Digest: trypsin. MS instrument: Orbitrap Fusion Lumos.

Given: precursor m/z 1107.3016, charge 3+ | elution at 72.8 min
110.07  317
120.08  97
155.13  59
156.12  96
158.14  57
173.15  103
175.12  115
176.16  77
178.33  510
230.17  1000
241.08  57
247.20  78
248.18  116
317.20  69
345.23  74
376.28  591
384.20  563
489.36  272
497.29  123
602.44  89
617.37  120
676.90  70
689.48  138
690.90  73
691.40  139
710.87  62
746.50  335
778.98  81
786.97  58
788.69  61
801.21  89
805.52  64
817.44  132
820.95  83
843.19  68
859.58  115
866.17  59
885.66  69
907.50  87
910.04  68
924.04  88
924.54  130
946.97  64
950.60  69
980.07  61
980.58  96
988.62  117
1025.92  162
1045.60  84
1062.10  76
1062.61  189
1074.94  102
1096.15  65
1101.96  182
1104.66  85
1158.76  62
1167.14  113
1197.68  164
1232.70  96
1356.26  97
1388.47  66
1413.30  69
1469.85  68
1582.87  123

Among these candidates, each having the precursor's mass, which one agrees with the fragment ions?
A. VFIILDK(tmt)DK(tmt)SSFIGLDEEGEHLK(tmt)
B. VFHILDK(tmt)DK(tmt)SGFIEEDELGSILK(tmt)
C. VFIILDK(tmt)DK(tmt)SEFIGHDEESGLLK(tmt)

B, namely VFHILDK(tmt)DK(tmt)SGFIEEDELGSILK(tmt).

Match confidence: high
Peak assignments:
m/z 376.28: y1
m/z 489.36: y2
m/z 602.44: y3
m/z 689.48: y4
m/z 746.50: y5
m/z 859.58: y6
m/z 988.62: y7
m/z 1232.70: y9
m/z 1062.10: y15++
m/z 384.20: b3
m/z 497.29: b4
m/z 1197.68: b8
m/z 980.07: b13++
m/z 110.07: Imm-H
m/z 120.08: Imm-F
m/z 230.17: cleaved tag
m/z 980.58: b13++ 13C
m/z 1062.61: y15++ 13C